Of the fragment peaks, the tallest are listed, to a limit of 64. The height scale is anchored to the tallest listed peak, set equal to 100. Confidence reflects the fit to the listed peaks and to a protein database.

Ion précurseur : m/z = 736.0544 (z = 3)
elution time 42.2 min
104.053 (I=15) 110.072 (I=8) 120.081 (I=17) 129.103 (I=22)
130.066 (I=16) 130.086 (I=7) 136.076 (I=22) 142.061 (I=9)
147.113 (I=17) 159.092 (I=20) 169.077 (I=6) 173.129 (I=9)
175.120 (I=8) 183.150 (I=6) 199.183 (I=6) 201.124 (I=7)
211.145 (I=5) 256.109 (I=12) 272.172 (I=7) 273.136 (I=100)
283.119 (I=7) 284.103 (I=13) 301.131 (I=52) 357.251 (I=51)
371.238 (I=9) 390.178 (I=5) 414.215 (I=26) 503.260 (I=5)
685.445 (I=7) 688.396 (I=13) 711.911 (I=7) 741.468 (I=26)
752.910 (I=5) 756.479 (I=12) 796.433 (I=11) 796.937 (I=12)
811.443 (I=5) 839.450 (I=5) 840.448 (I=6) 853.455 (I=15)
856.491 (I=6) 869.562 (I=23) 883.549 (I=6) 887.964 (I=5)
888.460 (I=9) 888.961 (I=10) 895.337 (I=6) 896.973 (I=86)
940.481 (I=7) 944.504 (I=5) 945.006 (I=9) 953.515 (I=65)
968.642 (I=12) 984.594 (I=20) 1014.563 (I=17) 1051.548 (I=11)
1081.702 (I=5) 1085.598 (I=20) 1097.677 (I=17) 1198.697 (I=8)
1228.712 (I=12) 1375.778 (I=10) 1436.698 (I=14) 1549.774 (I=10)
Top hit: NWISNSEFMLTQRLEPLK (confidence 99%)
Modifications: none; Chemical formula: C99H156N26O29S; Intensity explained: 68%; Bonds covered: 12 of 17; Protein match: CBS domain-containing protein (MMP1359, Q6LXJ1); Observed mass: 2205.141 Da
Fragment ions:
104.05 → immonium M
120.08 → immonium F
129.10 → y1-H2O
130.09 → y1-NH3
147.11 → y1
159.09 → immonium W
173.13 → IS-CO internal
183.15 → PL-CO internal
201.12 → IS internal
211.15 → PL internal
273.14 → a2
283.12 → b2-H2O
284.10 → b2-NH3
301.13 → b2
357.25 → y3
414.22 → b3
688.40 → y11^2+
752.91 → y12^2+
796.43 → y13^2+
796.94 → y13^2+ isotope
853.46 → y14^2+
883.55 → y7
887.96 → y15-H2O^2+
888.46 → y15-NH3^2+
888.96 → y15-NH3^2+ isotope
896.97 → y15^2+
944.50 → y16-H2O^2+
945.01 → y16-NH3^2+
953.52 → y16^2+
984.59 → y8
1097.68 → y9
1228.71 → y10
1375.78 → y11

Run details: Species in the dataset: Nitratidesulfovibrio vulgaris str. Hildenborough and Methanococcus maripaludis S2. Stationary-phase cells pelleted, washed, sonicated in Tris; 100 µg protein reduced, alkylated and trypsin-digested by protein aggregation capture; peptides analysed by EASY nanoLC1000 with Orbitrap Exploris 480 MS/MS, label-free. Recorded for this sample: material: whole cells; medium: CCMA medium, anaerobic, 37 °C; time: stationary phase. The digestion used trypsin. Instrument and fragmentation method: Orbitrap Exploris 480, HCD.